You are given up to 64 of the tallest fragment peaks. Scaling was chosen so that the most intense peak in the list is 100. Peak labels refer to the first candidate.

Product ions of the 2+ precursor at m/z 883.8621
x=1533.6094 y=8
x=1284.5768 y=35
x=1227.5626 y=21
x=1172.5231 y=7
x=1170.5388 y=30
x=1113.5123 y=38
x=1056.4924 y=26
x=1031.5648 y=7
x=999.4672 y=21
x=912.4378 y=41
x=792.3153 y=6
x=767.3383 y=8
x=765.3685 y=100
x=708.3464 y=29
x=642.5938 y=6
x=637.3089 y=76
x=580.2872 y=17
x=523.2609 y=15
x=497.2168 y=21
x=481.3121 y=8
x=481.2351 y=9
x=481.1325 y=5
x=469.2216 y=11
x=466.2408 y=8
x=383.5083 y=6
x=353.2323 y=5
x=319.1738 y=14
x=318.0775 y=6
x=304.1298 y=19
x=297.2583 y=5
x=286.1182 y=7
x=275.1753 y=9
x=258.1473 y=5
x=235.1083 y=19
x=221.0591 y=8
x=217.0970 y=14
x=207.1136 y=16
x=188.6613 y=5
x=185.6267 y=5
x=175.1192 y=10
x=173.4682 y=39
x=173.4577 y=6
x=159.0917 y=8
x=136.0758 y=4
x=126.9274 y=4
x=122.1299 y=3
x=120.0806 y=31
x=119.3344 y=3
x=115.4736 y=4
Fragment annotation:
m/z 175.1192: y1
m/z 319.1738: y3
m/z 466.2408: y4
m/z 523.2609: y5
m/z 580.2872: y6
m/z 637.3089: y7
m/z 708.3464: y8
m/z 765.3685: y9
m/z 912.4378: y10
m/z 999.4672: y11
m/z 1056.4924: y12
m/z 1113.5123: y13
m/z 1170.5388: y14
m/z 1227.5626: y15
m/z 1284.5768: y16
m/z 235.1083: b2
m/z 217.0970: b2-H2O
m/z 304.1298: b3-H2O
m/z 207.1136: a2
m/z 120.0806: imm(F)
Peptide call: FSSC(cm)GGGGGSFGAGGGFGSR (99%)
Molecular formula: C73H103N23O27S; Calculated monoisotopic mass: 1765.7114 Da; Precursor mass error: -1.0 ppm; Source protein: Keratin, type II cytoskeletal 1 (KRT1, P04264); Position in protein: 46-65; Organism: Homo sapiens; Stretches of unproven order: F1-S2, S3-C4, G18-S19

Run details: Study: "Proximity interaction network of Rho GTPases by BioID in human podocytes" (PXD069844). The sample originates from Homo sapiens. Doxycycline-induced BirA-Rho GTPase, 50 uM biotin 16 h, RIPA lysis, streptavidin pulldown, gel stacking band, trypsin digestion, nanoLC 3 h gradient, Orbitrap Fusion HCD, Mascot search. Conditions of this sample: material: immortalized podocytes, streptavidin pulldown; treatment: BioID bait Rac1; genotype: nucleotide-free mutant. enzyme=trypsin. What were the spectra measured on? Orbitrap Fusion.